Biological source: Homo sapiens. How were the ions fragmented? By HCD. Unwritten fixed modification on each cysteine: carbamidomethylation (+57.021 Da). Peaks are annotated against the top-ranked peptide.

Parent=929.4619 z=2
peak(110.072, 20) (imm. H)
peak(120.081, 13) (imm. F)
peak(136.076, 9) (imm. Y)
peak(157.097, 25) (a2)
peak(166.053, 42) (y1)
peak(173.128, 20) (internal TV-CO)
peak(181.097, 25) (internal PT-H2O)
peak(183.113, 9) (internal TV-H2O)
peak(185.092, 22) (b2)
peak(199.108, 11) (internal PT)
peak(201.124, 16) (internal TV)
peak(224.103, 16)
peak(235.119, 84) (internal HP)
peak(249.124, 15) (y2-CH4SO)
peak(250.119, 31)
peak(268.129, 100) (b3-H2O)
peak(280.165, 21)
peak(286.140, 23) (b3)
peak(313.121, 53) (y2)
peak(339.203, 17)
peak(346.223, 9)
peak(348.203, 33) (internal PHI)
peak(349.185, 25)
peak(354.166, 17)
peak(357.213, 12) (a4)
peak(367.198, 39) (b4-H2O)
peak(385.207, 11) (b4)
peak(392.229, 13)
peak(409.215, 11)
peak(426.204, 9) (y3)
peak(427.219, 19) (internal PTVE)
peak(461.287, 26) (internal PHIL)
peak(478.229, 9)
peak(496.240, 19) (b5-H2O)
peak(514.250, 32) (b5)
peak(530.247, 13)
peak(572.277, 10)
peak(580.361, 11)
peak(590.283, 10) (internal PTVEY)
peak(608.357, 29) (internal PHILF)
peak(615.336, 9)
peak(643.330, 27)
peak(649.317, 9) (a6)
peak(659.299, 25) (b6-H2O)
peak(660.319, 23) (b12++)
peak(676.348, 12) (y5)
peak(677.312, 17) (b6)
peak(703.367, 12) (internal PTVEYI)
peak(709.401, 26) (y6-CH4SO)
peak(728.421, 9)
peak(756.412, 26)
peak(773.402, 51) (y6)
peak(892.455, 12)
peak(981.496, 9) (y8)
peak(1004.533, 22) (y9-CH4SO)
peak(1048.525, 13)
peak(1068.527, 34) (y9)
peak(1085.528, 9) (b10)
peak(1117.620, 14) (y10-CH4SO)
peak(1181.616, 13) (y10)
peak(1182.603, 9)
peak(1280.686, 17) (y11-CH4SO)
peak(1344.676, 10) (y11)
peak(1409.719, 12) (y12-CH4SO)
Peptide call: SPTVEYISAHPHILFM[Oxidation]
ID confidence: 0.99
PTMs: oxidation on M16; Elemental formula: C86H128N20O24S; Monoisotopic mass: 1856.9131 Da; Mass error: -2.1 ppm; Matched intensity: 77%; Species: Homo sapiens; Observed mass: 1856.909 Da; Order not shown by the fragments: S1-P2, A9-H10